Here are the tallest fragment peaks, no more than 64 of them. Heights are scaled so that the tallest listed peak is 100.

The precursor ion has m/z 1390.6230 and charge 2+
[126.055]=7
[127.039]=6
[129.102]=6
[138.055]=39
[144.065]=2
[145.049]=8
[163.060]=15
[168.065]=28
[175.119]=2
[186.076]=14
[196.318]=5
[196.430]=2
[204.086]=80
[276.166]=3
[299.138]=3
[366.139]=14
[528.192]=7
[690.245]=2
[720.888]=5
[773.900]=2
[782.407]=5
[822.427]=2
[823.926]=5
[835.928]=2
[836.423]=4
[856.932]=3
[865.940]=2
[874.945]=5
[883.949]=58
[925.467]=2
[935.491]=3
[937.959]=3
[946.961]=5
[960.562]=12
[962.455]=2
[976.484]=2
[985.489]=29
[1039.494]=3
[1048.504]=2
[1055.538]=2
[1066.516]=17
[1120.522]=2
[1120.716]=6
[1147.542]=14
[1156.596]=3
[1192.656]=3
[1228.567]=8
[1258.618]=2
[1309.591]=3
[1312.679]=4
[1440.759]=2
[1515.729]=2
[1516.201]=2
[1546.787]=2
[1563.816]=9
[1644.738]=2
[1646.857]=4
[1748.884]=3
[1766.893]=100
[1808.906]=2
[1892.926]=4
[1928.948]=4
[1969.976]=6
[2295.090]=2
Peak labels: y_1 +R (175.119), y_2 +T (276.166), b_8 (962.455), a_2 (299.138), HexNAc fragment oxonium (138.055), HexNAc fragment oxonium (144.065), HexNAc-2H2O oxonium (168.065), HexNAc-H2O oxonium (186.076), HexNAc oxonium (204.086), HexHexNAc oxonium (366.139), Hex2HexNAc oxonium (528.192), Y0++ (782.407), Y1++ (883.949), Y2++ (985.489), Y3++ (1066.516), Y4++ (1147.542), Y5++ (1228.567), Y0 (1563.816), Y1 (1766.893), Y2 (1969.976)
Possible sequences: {"YYKGSLSYLN[Glycan:HexNAc2Hex5]VTR": "good"}
Molecular formula: C118H186N20O56; Monoisotopic mass: 2779.2322 Da; Mass error: -0.3 ppm; Explained intensity: 72%; Bonds covered: 3 of 12; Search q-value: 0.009; Taxon: Homo sapiens; Stretches of unproven order: Y1-Y8, L9-V11

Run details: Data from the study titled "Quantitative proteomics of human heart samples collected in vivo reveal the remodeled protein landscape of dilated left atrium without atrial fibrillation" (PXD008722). The sample was sourced from Homo sapiens. The sample: material: right atrium biopsy; clinical group: mitral valve regurgitation; fraction: 5. The digesting enzyme was trypsin. Fragmentation: HCD; instrument: Q Exactive.